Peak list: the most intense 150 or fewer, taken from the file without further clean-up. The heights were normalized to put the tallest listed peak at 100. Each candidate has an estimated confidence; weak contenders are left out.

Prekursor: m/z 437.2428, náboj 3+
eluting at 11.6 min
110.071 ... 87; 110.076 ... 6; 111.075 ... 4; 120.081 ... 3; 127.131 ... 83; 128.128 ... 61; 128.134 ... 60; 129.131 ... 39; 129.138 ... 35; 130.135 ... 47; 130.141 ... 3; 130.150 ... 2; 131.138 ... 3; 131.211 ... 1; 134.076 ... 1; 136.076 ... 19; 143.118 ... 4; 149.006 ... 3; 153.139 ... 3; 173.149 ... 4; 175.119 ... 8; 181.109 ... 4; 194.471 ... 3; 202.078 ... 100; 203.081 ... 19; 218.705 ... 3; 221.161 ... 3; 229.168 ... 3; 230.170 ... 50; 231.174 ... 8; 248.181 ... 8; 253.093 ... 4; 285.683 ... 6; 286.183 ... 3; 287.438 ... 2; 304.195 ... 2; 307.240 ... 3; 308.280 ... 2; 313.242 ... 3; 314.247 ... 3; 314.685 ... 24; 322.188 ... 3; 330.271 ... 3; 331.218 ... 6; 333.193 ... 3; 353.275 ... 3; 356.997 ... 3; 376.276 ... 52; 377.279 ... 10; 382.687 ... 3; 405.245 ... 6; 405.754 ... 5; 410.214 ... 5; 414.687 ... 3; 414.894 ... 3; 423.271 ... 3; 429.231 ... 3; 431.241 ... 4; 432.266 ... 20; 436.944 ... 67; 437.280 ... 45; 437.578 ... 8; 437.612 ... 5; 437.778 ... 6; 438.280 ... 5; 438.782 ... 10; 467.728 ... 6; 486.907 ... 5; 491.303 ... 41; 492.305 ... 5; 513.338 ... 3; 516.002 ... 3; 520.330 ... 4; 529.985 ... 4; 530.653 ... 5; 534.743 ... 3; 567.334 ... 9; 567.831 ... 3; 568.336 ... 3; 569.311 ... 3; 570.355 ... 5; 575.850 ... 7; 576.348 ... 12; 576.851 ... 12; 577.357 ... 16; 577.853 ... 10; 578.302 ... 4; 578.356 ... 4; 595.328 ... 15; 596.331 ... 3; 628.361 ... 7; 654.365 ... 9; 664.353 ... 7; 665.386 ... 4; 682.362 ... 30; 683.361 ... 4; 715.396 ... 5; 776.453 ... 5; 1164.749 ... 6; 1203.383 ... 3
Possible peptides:
- (+229.16)-TTYSHDK(+229.16) (confidence 99%)
Modified residues: a TMT 6/10/11-plex tag on the N-terminus and a TMT 6/10/11-plex tag on K7
Elemental formula: C52[13C]8H94N12[15N]2O18
Mass error: -1.1 ppm
Explained intensity: 60%
Bond coverage: 6 of 6
Measured neutral mass: 1308.707 Da
Residues whose order the peaks leave open: none
Fragment matches:
- 376.276: y1
- 491.303: y2
- 628.361: y3
- 314.685: y3^2
- 715.396: y4
- 331.218: b1
- 432.266: b2
- 595.328: b3
- 682.362: b4
- 410.214: b5^2
- 467.728: b6^2
- 664.353: b4-H2O
- 567.334: a3
- 654.365: a4
- 431.241: prec-H2O^3
- 253.093: int. HD
- 110.071: imm(H)
- 136.076: imm(Y)
- 230.170: whole tag
- 127.131: reporter
- 128.128: reporter
- 128.134: reporter
- 129.131: reporter
- 129.138: reporter
- 130.135: reporter
- 130.141: reporter
- 131.138: reporter
- 111.075: imm(H) isotope
- 231.174: whole tag isotope
- 377.279: y1 isotope
- 492.305: y2 isotope
- 568.336: a3 isotope
- 596.331: b3 isotope
- 683.361: b4 isotope

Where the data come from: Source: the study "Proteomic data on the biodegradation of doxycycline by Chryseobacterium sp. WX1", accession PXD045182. The sample comes from Chryseobacterium sp. P567. The sample: strain: WX1; material: cells; time: 24 h; medium: doxycycline degradation medium. Enzymatic digestion was performed using trypsin. MS/MS on Orbitrap Exploris 480, fragmentation by HCD.